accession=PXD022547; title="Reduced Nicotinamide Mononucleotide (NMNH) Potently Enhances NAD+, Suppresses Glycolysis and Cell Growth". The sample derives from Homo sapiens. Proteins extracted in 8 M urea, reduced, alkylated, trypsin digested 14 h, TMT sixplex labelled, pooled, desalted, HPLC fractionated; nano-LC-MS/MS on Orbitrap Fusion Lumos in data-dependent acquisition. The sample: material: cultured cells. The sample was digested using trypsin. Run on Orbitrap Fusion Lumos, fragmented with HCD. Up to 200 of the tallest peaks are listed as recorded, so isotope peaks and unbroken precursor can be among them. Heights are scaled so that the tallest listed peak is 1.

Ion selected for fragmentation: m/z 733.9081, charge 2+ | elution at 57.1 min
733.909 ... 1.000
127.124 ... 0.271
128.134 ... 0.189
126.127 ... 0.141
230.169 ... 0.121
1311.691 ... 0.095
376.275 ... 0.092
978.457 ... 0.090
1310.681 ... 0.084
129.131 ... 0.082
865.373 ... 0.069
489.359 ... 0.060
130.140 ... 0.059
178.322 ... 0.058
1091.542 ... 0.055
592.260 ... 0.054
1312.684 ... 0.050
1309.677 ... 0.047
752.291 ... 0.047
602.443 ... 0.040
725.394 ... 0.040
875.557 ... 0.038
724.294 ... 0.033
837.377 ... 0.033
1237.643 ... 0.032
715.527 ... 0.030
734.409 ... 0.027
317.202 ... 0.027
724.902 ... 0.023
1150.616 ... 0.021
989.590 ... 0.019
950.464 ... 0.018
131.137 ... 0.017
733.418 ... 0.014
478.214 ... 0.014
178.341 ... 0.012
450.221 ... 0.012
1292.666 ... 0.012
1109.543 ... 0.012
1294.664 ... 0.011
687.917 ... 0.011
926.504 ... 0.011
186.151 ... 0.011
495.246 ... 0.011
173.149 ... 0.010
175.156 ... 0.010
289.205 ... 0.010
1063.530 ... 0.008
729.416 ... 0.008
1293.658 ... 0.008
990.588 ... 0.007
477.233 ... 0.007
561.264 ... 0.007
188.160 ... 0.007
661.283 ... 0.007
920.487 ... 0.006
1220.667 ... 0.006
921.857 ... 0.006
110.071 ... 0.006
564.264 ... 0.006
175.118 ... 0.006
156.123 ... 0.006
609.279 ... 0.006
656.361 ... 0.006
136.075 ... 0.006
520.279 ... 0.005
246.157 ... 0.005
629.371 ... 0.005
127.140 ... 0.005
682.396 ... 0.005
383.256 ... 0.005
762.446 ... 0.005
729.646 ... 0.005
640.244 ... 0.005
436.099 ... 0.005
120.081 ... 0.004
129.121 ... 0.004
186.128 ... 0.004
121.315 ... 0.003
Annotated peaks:
* 376.275 = y1+
* 489.359 = y2+
* 602.443 = y3+
* 715.527 = y4+
* 875.557 = y5+
* 1150.616 = y7+
* 317.202 = b1+
* 477.233 = b2+
* 592.260 = b3+
* 752.291 = b4+
* 865.373 = b5+
* 978.457 = b6+
* 1091.542 = b7+
* 289.205 = a1+
* 564.264 = a3+
* 724.294 = a4+
* 837.377 = a5+
* 950.464 = a6+
* 724.902 = prec-H2O++
* 725.394 = prec-NH3++
* 733.909 = prec++
* 230.169 = whole tag
* 126.127 = reporter ion
* 127.124 = reporter ion
* 128.134 = reporter ion
* 129.131 = reporter ion
* 130.140 = reporter ion
* 131.137 = reporter ion
* 734.409 = prec++ isotope
Candidates:
* [+229.1629]-SC[+57.0215]N[+0.9840]C[+57.0215]LLLK[+229.1629] (0.99)
PTMs: a TMT 6/10/11-plex tag on the N-terminus, carbamidomethylation on C2, deamidation on N3, carbamidomethylation on C4 and a TMT 6/10/11-plex tag on K8; Chemical formula: C57[13C]8H113N13[15N]2O18S2; Intensity explained: 79%; Backbone bonds with an ion: 7 of 7; From protein: Alpha-enolase (ENO1, P06733); Taxon: Homo sapiens; Precursor neutral mass: 1465.802 Da